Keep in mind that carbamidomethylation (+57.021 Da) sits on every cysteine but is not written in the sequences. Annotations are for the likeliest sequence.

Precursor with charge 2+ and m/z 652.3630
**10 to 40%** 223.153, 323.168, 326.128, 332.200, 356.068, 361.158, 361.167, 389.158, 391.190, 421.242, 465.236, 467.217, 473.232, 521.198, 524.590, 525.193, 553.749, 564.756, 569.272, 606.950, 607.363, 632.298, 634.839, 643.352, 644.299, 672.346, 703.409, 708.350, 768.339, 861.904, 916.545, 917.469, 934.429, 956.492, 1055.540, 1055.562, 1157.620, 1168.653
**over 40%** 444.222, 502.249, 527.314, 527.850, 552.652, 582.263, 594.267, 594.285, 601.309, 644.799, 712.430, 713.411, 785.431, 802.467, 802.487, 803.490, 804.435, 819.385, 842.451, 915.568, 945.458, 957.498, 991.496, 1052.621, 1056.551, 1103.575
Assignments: 703.409 -> y6, 802.487 -> y7 +V, 915.568 -> y8 +I, 1052.621 -> y9 +H, 389.158 -> b4, 502.249 -> b5 +I, 601.309 -> b6 +V, 672.346 -> b7 +A, 785.431 -> b8 +L, 945.458 -> b9 +C, 473.232 -> b9 2+, 1157.620 -> b11 +VL, 361.167 -> a4, 917.469 -> a9, 643.352 -> precursor-H2O 2+, 444.222 -> int VALC
Peptide call: GGHHIVALCVLK (99%)
Molecular formula: C58H98N18O14S | Bond coverage: 8 of 11 | Neutral mass: 1302.711 Da | Specificity: one end was not made by the enzyme

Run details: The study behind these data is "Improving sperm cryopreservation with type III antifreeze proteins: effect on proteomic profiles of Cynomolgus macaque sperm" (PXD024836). Sample details: organism: Macaca fascicularis; material: sperm. Proteolytic enzyme: trypsin. Data were collected on timsTOF Pro.